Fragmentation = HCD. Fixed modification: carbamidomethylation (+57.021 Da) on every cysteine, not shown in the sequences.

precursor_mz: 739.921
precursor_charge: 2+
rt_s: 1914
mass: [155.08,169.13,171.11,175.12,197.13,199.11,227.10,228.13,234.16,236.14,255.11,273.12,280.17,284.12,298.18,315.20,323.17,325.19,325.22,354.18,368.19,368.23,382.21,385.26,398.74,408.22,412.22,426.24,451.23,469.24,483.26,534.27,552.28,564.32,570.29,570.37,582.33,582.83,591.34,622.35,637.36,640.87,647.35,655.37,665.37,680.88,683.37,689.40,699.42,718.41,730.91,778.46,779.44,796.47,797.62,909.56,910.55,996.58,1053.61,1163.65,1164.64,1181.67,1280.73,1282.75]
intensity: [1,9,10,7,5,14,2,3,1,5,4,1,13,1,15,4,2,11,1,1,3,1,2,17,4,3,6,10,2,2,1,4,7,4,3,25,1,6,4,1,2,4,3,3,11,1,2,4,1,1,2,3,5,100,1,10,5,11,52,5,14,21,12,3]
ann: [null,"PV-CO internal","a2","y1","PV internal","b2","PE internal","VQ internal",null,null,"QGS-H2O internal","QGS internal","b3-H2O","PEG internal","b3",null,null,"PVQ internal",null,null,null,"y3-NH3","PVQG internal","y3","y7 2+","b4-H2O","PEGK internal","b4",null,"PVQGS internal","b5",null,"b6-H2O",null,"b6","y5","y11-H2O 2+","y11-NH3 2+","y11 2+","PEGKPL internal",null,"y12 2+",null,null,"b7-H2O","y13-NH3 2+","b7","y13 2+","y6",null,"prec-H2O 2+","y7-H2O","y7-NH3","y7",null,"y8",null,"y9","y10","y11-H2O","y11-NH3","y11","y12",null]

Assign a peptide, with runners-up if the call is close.
1. TPVQGSIPEGKPLR (prob. 99%)

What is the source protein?
Arf-GAP domain and FG repeat-containing protein 2 (AGFG2, O95081), residues 163 to 176.